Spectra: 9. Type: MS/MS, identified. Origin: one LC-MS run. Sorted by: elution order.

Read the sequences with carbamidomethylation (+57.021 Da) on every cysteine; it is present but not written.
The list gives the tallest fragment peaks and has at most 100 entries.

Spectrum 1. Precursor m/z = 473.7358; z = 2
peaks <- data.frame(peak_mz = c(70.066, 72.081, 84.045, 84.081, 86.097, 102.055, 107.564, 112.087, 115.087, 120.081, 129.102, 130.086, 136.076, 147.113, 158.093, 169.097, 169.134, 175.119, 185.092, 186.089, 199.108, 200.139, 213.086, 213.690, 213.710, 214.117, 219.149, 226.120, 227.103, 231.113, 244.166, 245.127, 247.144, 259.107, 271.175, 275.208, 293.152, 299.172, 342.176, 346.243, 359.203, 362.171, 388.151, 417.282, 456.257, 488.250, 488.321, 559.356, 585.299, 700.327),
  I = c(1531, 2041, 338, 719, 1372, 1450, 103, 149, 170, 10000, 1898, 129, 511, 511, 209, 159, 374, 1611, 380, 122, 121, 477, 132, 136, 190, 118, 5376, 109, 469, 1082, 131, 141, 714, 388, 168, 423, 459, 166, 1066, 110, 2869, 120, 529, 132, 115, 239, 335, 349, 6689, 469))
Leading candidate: FVDPEPSR (prob. 98%)
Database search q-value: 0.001
Explained peaks: 175.119 = y1 | 359.203 = y3 | 488.250 = y4 | 585.299 = y5 | 293.152 = y5^2 | 700.327 = y6 | 247.144 = b2 | 362.171 = b3 | 158.093 = y1-17 | 245.127 = y2-17 | 342.176 = y3-17 | 219.149 = a2 | 185.092 = PS internal | 199.108 = PE-28 internal | 213.086 = DP internal | 227.103 = PE internal | 70.066 = immonium P | 72.081 = immonium V | 84.045 = immonium E-18 | 102.055 = immonium E | 112.087 = immonium R-17 | 120.081 = immonium F

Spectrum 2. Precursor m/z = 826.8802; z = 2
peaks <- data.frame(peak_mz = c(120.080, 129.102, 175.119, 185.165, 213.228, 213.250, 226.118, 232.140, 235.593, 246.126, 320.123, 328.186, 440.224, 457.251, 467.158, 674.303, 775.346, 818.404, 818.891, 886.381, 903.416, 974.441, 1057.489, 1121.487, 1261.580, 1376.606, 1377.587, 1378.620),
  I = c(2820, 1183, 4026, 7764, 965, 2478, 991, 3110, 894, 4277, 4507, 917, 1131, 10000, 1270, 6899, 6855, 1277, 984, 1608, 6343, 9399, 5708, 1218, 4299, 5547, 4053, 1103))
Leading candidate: VIDGFM[Oxidation]AQTGCPQGR (prob. 99%)
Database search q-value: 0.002
Explained peaks: 175.119 = y1 | 232.140 = y2 | 457.251 = y4 | 674.303 = y6 | 775.346 = y7 | 903.416 = y8 | 974.441 = y9 | 1121.487 = y10 | 328.186 = b3 | 440.224 = y4-17 | 886.381 = y8-17 | 1057.489 = y10-64 | 1261.580 = y12-64 | 1376.606 = y13-64 | 185.165 = a2 | 226.118 = PQ internal | 320.123 = DGF internal | 467.158 = DGFM[Oxidation] internal | 120.080 = immonium F

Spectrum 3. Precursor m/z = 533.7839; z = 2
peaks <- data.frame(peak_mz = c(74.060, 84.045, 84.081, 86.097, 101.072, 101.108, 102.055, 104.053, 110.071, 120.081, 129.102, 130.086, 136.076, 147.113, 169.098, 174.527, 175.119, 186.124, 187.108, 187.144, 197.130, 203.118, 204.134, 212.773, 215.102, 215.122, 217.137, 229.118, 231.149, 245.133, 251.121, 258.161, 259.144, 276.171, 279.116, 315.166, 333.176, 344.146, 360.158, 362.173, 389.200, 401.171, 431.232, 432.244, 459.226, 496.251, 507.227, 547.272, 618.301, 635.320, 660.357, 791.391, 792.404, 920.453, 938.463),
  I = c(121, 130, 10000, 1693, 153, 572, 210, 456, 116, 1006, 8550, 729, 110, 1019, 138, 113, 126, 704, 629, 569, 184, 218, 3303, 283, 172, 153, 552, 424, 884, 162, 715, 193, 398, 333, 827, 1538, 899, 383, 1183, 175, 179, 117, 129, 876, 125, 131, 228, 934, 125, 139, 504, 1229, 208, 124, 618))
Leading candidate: KFMIDVEGK (prob. 99%)
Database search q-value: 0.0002
Explained peaks: 147.113 = y1 | 204.134 = y2 | 333.176 = y3 | 432.244 = y4 | 547.272 = y5 | 660.357 = y6 | 791.391 = y7 | 938.463 = y8 | 276.171 = b2 | 635.320 = b5 | 920.453 = b8 | 129.102 = y1-18 | 130.086 = y1-17 | 186.124 = y2-18 | 187.108 = y2-17 | 315.166 = y3-18 | 258.161 = b2-18 | 259.144 = b2-17 | 389.200 = b3-18 | 101.108 = a1 | 344.146 = DVE internal | 360.158 = MID internal | 459.226 = MIDV internal | 507.227 = FMID internal | 84.045 = immonium E-18 | 84.081 = immonium K-17 | 86.097 = immonium L/I | 102.055 = immonium E | 104.053 = immonium M | 120.081 = immonium F

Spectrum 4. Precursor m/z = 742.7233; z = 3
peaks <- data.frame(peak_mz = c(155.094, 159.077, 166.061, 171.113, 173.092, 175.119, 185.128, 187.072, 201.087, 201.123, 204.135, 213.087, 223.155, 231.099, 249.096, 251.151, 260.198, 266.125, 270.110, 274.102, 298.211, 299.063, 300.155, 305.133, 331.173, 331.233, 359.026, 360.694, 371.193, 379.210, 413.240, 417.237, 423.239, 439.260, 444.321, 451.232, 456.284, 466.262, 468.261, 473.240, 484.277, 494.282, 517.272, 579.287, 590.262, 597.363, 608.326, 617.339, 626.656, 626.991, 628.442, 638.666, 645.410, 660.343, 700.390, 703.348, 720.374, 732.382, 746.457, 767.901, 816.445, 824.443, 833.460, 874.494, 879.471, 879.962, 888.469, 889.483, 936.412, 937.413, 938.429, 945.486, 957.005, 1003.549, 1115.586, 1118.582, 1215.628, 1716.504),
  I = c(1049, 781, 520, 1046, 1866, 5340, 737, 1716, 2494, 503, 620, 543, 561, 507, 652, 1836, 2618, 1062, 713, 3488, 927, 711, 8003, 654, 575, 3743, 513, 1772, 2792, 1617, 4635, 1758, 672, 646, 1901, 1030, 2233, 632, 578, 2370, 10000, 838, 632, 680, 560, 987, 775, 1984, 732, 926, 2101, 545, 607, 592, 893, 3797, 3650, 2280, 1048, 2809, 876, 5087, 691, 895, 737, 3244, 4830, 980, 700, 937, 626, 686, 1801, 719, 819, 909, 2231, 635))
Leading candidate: AEIHQLATETGLEIPEYRR (prob. 99%)
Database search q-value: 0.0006
Explained peaks: 175.119 = y1 | 494.282 = y3 | 720.374 = y5 | 360.694 = y5^2 | 833.460 = y6 | 417.237 = y6^2 | 617.339 = y10^2 | 732.382 = y12^2 | 767.901 = y13^2 | 824.443 = y14^2 | 888.469 = y15^2 | 957.005 = y16^2 | 201.087 = b2 | 451.232 = b4 | 579.287 = b5 | 703.348 = y5-17 | 816.445 = y6-17 | 945.486 = y7-17 | 473.240 = y7-17^2 | 1115.586 = y9-17 | 608.326 = y10-18^2 | 879.471 = y15-18^2 | 879.962 = y15-17^2 | 173.092 = a2 | 423.239 = a4 | 159.077 = TG internal | 171.113 = GL internal | 185.128 = LA internal | 213.087 = TE-18 internal | 223.155 = IH-28 internal | 231.099 = TE internal | 251.151 = IH internal | 266.125 = HQ internal | 300.155 = GLE internal | 379.210 = IHQ internal | 413.240 = GLEI internal

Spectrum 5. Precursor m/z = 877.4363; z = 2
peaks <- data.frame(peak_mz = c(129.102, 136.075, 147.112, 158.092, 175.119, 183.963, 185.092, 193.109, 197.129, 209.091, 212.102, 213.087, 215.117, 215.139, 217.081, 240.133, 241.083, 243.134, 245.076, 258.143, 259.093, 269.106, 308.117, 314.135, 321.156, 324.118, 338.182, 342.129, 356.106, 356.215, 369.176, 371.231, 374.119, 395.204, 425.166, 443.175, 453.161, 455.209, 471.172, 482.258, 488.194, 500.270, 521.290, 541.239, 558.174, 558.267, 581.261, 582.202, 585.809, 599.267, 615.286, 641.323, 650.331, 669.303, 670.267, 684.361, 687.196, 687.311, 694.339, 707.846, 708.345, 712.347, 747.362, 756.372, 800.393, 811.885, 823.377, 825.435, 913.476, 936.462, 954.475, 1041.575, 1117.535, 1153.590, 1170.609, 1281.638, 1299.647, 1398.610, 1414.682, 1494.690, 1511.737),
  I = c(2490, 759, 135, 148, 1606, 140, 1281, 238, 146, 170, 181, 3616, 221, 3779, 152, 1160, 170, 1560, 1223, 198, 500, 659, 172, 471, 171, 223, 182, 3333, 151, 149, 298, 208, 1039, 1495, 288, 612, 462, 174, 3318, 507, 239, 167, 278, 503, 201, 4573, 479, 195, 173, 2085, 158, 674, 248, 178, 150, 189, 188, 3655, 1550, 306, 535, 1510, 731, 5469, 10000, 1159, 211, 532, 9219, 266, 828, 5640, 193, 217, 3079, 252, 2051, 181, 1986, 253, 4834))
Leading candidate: LEPDEEKILEYGYR (prob. 99%)
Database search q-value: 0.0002
Explained peaks: 175.119 = y1 | 338.182 = y2 | 395.204 = y3 | 558.267 = y4 | 687.311 = y5 | 800.393 = y6 | 913.476 = y7 | 1041.575 = y8 | 521.290 = y8^2 | 1170.609 = y9 | 585.809 = y9^2 | 1299.647 = y10 | 650.331 = y10^2 | 1414.682 = y11 | 707.846 = y11^2 | 1511.737 = y12 | 756.372 = y12^2 | 243.134 = b2 | 455.209 = b4 | 954.475 = b8 | 158.092 = y1-17 | 321.156 = y2-17 | 541.239 = y4-17 | 669.303 = y5-18 | 1153.590 = y9-17 | 1281.638 = y10-18 | 641.323 = y10-18^2 | 747.362 = y12-18^2 | 811.885 = y13-18^2 | 823.377 = b7-18 | 936.462 = b8-18 | 215.139 = a2 | 185.092 = PD-28 internal | 213.087 = PD internal | 217.081 = DE-28 internal | 240.133 = EK-18 internal | 241.083 = EE-18 internal | 245.076 = DE internal | 258.143 = EK internal | 259.093 = EE internal | 324.118 = EPD-18 internal | 342.129 = EPD internal | 356.106 = DEE-18 internal | 356.215 = ILE internal | 371.231 = EKI internal | 374.119 = DEE internal | 471.172 = EPDE internal | 500.270 = EEKI internal | 599.267 = PDEEK internal | 712.347 = PDEEKI internal | 136.075 = immonium Y

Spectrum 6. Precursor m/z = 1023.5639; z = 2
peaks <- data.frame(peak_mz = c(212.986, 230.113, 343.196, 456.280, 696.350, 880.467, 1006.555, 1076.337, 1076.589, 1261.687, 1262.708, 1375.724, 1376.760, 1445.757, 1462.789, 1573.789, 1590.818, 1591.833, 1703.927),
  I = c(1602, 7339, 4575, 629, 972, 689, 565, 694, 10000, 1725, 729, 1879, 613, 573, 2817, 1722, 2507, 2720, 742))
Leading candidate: TQIIQSNGKPVAINYLMR (prob. 99%)
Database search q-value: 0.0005
Explained peaks: 696.350 = y5 | 880.467 = y7 | 1076.589 = y9 | 1261.687 = y11 | 1375.724 = y12 | 1462.789 = y13 | 1590.818 = y14 | 1703.927 = y15 | 230.113 = b2 | 343.196 = b3 | 456.280 = b4 | 1445.757 = y13-17 | 1573.789 = y14-17 | 1591.833 = y14 13C

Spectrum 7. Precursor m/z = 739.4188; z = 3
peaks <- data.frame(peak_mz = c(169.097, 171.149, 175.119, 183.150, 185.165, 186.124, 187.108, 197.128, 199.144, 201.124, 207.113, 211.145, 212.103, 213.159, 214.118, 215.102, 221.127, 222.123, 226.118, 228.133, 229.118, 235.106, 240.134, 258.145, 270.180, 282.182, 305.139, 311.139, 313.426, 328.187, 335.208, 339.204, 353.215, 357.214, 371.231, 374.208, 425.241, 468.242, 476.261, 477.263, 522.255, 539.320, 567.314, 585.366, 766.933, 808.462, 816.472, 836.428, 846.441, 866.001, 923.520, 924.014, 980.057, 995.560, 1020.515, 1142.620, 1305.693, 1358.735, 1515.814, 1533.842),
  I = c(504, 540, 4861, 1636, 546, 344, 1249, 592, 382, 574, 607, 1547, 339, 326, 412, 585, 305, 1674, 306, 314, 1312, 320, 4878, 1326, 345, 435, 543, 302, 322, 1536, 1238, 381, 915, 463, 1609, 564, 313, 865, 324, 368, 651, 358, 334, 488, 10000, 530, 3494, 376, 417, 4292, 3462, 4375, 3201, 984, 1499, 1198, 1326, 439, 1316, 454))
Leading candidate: EKLDVVPLYFAAERPTIVR (prob. 90%)
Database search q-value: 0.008
Explained peaks: 175.119 = y1 | 585.366 = y5 | 766.933 = y13^2 | 816.472 = y14^2 | 866.001 = y15^2 | 923.520 = y16^2 | 980.057 = y17^2 | 258.145 = b2 | 371.231 = b3 | 995.560 = y9-17 | 1142.620 = y10-17 | 1305.693 = y11-17 | 1515.814 = y13-17 | 240.134 = b2-18 | 353.215 = b3-18 | 468.242 = b4-18 | 567.314 = b5-18 | 171.149 = VV-28 internal | 183.150 = PL-28 internal | 185.165 = IV-28 internal | 187.108 = DV-28 internal | 197.128 = VP internal | 199.144 = VV internal | 201.124 = LD-28 internal | 211.145 = PL internal | 213.159 = IV internal | 215.102 = DV internal | 229.118 = LD internal | 311.139 = YF internal | 328.187 = LDV internal | 357.214 = KLD internal | 374.208 = PLY internal | 924.014 = y16^2 13C

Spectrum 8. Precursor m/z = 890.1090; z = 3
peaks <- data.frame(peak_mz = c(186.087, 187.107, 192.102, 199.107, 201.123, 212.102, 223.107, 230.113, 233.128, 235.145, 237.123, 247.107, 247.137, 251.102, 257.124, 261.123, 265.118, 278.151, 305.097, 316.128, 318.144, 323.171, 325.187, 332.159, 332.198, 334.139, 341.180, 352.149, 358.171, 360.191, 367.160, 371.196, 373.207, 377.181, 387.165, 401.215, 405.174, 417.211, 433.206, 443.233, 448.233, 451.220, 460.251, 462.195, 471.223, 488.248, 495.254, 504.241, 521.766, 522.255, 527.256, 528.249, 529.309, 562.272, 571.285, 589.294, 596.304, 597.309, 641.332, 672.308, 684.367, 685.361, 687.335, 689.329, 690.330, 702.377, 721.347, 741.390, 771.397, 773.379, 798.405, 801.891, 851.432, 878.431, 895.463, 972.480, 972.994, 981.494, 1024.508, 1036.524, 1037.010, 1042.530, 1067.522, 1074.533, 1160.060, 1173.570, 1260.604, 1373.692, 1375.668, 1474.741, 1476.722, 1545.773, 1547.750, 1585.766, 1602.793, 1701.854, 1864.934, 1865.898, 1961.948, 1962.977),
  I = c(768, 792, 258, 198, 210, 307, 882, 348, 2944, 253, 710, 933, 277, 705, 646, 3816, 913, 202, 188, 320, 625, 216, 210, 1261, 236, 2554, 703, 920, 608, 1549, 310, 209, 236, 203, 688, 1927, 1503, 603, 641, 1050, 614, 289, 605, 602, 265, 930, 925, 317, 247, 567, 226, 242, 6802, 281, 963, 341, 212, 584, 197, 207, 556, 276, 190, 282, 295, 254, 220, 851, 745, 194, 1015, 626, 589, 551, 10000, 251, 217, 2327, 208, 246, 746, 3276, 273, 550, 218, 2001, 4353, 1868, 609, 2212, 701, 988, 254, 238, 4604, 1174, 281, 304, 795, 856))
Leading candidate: VSYTAGQPYVGATLSMFPGPDEPKR (prob. 99%)
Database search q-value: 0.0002
Explained peaks: 529.309 = y4 | 741.390 = y6 | 371.196 = y6^2 | 798.405 = y7 | 895.463 = y8 | 448.233 = y8^2 | 1042.530 = y9 | 521.766 = y9^2 | 1173.570 = y10 | 1260.604 = y11 | 1373.692 = y12 | 687.335 = y12^2 | 1474.741 = y13 | 1545.773 = y14 | 773.379 = y14^2 | 1602.793 = y15 | 801.891 = y15^2 | 1701.854 = y16 | 851.432 = y16^2 | 1864.934 = y17 | 1961.948 = y18 | 981.494 = y18^2 | 1160.060 = y22^2 | 187.107 = b2 | 451.220 = b4 | 522.255 = b5 | 878.431 = y8-17 | 1024.508 = y9-18 | 1585.766 = y15-17 | 972.480 = y18-18^2 | 972.994 = y18-17^2 | 1036.524 = y19-18^2 | 1037.010 = y19-17^2 | 332.159 = b3-18 | 433.206 = b4-18 | 504.241 = b5-18 | 689.329 = b7-18 | 186.087 = GQ internal | 201.123 = LS internal | 212.102 = TAG-18 internal | 223.107 = SY-28 internal | 230.113 = TAG internal | 233.128 = PY-28 internal | 237.123 = YT-28 internal | 247.107 = YT-18 internal | 251.102 = SY internal | 257.124 = AGQ internal | 261.123 = PY internal | 265.118 = YT internal | 334.139 = SYT-18 internal | 352.149 = SYT internal | 358.171 = TAGQ internal | 360.191 = PYV internal | 367.160 = PGPD internal | 373.207 = ATLS internal | 417.211 = PYVG internal | 488.248 = QPYV internal | 589.294 = PYVGAT internal

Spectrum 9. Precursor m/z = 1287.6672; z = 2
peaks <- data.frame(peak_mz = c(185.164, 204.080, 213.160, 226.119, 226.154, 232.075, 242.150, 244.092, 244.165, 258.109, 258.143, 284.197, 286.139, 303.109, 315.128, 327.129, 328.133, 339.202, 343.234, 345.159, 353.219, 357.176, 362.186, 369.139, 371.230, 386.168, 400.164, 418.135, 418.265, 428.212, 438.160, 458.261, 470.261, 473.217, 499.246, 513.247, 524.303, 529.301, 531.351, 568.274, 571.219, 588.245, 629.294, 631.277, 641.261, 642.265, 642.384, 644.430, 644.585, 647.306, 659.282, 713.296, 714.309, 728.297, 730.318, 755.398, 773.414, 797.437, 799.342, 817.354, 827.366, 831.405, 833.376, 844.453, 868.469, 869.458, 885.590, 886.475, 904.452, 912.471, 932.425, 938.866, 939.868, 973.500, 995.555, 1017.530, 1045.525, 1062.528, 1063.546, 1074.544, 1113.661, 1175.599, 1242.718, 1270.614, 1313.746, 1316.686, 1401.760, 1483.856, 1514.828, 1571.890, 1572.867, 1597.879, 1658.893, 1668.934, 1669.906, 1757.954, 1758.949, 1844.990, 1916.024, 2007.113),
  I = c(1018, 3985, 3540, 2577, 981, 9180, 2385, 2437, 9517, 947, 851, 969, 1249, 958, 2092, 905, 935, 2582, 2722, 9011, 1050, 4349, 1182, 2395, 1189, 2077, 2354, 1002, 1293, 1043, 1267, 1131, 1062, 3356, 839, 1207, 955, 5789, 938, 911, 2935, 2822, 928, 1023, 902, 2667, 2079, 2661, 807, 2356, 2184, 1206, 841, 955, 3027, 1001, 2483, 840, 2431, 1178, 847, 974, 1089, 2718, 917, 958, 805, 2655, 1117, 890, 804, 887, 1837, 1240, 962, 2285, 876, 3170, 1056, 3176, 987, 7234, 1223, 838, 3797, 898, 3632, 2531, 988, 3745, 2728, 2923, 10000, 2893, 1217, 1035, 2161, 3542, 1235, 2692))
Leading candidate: CALQDAASVSGLLITTEAMIADVPK (prob. 99%)
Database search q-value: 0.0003
Explained peaks: 244.165 = y2 | 343.234 = y3 | 458.261 = y4 | 529.301 = y5 | 642.384 = y6 | 773.414 = y7 | 844.453 = y8 | 973.500 = y9 | 1074.544 = y10 | 1175.599 = y11 | 1401.760 = y13 | 1514.828 = y14 | 1571.890 = y15 | 1658.893 = y16 | 1757.954 = y17 | 1844.990 = y18 | 1916.024 = y19 | 232.075 = b2 | 345.159 = b3 | 473.217 = b4 | 588.245 = b5 | 659.282 = b6 | 730.318 = b7 | 817.354 = b8 | 226.154 = y2-18 | 755.398 = y7-18 | 571.219 = b5-17 | 641.261 = b6-18 | 642.265 = b6-17 | 713.296 = b7-17 | 799.342 = b8-18 | 204.080 = a2 | 242.150 = LQ internal | 244.092 = QD internal | 258.109 = DAA internal | 258.143 = ASV internal | 284.197 = GLL internal | 286.139 = ADV internal | 315.128 = QDA internal | 357.176 = LQD internal | 371.230 = SGLL internal | 386.168 = QDAA internal | 428.212 = ALQD internal | 1758.949 = y17 13C

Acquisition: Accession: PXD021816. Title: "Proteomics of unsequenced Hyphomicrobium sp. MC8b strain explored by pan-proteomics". Source species: Hyphomicrobium sp. MC8b. The sample: strain: MC8b; material: cells; medium: mineral minimal medium; time: exponential phase; genome: PRJEB40967. Digestion protease: trypsin. MS/MS acquired on Q Exactive HF.